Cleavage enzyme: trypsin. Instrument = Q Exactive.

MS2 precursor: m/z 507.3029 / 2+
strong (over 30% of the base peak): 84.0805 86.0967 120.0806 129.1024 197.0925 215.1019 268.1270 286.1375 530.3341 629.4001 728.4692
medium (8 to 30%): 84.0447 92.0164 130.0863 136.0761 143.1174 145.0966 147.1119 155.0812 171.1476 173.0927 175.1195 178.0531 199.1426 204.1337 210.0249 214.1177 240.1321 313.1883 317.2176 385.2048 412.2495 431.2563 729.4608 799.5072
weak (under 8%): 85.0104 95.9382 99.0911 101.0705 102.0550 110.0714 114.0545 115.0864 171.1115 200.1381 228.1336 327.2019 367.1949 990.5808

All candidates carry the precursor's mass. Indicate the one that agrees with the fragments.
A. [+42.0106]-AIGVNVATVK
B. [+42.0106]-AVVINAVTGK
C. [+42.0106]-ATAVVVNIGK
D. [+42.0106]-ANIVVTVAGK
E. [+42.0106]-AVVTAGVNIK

The answer is C. For the b and y ions, the match counts are 2 for A, 3 for B, 12 for C, 3 for D and 3 for E.

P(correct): 99%
Peak labels:
84.0805 immonium K-17
86.0967 immonium L/I
114.0545 b1
129.1024 y1-18
130.0863 y1-17
143.1174 internal AV-28
145.0966 internal TA-28
147.1119 y1
155.0812 internal TA-18
171.1115 internal AV
171.1476 internal VV-28
173.0927 internal TA
197.0925 b2-18
199.1426 internal VV
200.1381 internal NI-28
204.1337 y2
214.1177 internal VN
215.1019 b2
228.1336 internal NI
268.1270 b3-18
286.1375 b3
313.1883 internal VVN
317.2176 y3
327.2019 internal VNI
367.1949 b4-18
385.2048 b4
431.2563 y4
530.3341 y5
629.4001 y6
728.4692 y7
799.5072 y8